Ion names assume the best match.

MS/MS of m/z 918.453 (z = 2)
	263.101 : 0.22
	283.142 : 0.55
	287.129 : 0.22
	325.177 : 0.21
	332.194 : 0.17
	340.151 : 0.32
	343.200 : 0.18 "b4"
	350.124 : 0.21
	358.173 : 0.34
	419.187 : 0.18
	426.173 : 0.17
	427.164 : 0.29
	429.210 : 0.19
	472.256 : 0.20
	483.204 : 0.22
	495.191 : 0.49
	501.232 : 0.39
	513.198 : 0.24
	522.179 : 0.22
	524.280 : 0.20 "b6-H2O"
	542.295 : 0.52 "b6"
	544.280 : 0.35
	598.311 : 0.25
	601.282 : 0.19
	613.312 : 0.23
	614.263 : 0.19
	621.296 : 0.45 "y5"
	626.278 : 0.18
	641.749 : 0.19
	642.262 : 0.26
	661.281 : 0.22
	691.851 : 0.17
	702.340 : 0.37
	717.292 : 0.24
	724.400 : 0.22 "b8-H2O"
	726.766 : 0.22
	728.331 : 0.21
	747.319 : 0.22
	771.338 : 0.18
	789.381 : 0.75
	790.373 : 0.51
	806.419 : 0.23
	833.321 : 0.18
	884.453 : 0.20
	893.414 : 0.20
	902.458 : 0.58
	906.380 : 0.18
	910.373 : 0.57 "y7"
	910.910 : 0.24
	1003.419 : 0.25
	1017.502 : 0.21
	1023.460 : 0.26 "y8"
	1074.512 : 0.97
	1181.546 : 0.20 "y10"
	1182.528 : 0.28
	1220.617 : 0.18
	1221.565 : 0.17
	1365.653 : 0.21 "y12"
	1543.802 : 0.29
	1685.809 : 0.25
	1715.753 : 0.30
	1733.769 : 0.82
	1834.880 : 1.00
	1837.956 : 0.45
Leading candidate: IAASQAISALC[Carbamidomethyl]ENLSC[Carbamidomethyl]K
Posterior probability: 90%
Chemical formula: C75H130N22O27S2
Monoisotopic mass: 1834.8917 Da
Intensity explained: 14%
Protein: Armadillo repeat-containing protein 3 (Armc3, A2AU72)
Position in protein: 334-350
Taxon: Mus musculus
Precursor neutral mass: 1834.891 Da

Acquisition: Sample species: Mus musculus. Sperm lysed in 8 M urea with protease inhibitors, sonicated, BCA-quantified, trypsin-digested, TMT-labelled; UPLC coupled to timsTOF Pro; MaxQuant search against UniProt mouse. Conditions of this sample: material: sperm from caudal epididymis; time: 8 weeks old; multiplexed genotypes: Tmem232 knockout and wild type. Digestion was done with trypsin. Measurements were performed with timsTOF Pro as the instrument. Charge deconvolution was applied to those fragments whose charge was readable.